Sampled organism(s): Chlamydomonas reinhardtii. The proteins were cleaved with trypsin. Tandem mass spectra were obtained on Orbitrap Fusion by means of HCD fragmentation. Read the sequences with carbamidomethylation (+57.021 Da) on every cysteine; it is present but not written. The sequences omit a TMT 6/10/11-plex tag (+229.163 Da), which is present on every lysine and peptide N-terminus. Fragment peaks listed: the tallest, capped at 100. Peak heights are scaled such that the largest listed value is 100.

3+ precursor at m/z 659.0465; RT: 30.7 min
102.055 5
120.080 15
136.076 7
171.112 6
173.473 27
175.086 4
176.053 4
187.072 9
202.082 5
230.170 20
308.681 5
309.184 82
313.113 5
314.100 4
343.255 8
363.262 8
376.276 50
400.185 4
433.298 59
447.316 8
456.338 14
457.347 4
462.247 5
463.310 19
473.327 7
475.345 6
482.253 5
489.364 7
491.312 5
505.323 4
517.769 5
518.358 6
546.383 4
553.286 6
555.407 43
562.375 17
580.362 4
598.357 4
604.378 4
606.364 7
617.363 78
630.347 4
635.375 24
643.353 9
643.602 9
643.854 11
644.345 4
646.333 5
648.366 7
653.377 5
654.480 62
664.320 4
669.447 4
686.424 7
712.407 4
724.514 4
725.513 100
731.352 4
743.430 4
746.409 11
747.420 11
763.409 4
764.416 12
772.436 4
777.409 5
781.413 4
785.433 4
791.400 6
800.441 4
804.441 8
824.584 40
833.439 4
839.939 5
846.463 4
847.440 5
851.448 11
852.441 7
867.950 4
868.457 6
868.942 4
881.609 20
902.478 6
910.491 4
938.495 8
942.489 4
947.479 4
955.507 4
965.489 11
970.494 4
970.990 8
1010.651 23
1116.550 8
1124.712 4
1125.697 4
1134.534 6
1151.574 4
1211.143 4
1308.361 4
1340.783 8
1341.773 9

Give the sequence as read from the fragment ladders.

Converting the precursor at m/z 659.0465 (3+) to neutral mass gives 1974.118 Da.

y series | from C-terminus | start H2O + H+ (19.018):
y1 376.276: +357.258 = K(+229.16)
y2 433.298: +57.022 = G
y? 635.375: +202.077 = a gap, perhaps A + M, or D + S, or T + T
y? 764.416: +129.041 = E
y? 851.448: +87.032 = S
y? 965.489: +114.041 = N
Interval from the last y ion to the full peptide (MH+): 1009.64 = a gap that this step does not resolve

b series, read from the N-terminus, beginning at a proton (1.007):
b1 343.255: +342.248 = L/I with the terminal +229.16
b2 456.338: +113.083 = L/I
b3 555.407: +99.069 = V
b4 654.480: +99.073 = V
b5 725.513: +71.033 = A
b6 824.584: +99.071 = V
b7 881.609: +57.025 = G
b8 1010.651: +129.042 = E
b? 1340.783: +330.132 = a gap that this step does not resolve
Subtracting water and the last b ion from MH+: 616.33 = a gap that this step does not resolve

These singly charged ions give only part of the sequence: LLVVAVGENSE{202.077}GK. I and L are not distinguished.

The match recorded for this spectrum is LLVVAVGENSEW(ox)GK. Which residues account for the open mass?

202.077: W(ox), 202.074 by calculation
Its calculated mass is 1974.119 Da, and the precursor gives 1974.118.

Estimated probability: 90%
Peak assignments:
725.51 b5
617.36 y3-H2O
654.48 b4
433.30 y2
376.28 y1
555.41 b3
824.58 b6
635.38 y3
1010.65 b8
881.61 b7
230.17 cleaved tag
456.34 b2
764.42 y4
851.45 y5
746.41 y4-H2O
965.49 y6
187.07 internal GE
343.26 b1
1340.78 b11
1134.53 y8-NH3
171.11 internal VA
653.38 prec-NH3 3+
102.06 E immonium
202.08 internal NS
833.44 y5-H2O
947.48 y6-H2O
400.19 internal VGEN
1151.57 y8